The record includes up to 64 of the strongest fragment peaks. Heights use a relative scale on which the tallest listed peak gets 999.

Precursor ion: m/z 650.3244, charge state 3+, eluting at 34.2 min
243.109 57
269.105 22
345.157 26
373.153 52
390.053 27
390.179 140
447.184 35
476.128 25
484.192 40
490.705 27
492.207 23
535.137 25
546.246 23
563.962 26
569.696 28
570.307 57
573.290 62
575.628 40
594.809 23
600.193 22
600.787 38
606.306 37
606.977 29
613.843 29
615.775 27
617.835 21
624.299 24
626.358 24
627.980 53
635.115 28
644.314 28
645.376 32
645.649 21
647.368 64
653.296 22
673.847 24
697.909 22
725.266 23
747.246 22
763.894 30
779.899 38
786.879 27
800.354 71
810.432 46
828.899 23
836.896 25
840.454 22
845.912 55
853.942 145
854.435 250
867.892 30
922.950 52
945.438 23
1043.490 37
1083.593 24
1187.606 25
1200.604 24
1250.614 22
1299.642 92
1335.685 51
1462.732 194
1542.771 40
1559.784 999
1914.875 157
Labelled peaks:
y13 1559.784
y12 1462.732
b3 390.179
b2 243.109
b3-17 373.153
y13-17 1542.771
precursor-18^3 644.314
y10 1187.606
Candidate: NQFPQFNENVRDELAK
How sure: probable, 90%
Intensity explained: 40%; Bond coverage: 4 of 15; Organism: Flavobacterium johnsoniae

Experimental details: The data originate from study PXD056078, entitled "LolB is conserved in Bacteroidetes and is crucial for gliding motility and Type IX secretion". The sample under study is from Flavobacterium johnsoniae. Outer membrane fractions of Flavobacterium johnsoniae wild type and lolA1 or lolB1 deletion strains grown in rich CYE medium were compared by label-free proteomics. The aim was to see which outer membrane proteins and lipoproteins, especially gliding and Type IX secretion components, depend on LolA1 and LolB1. Peptides were produced with trypsin as the protease. The mass spectrometer was timsTOF Pro.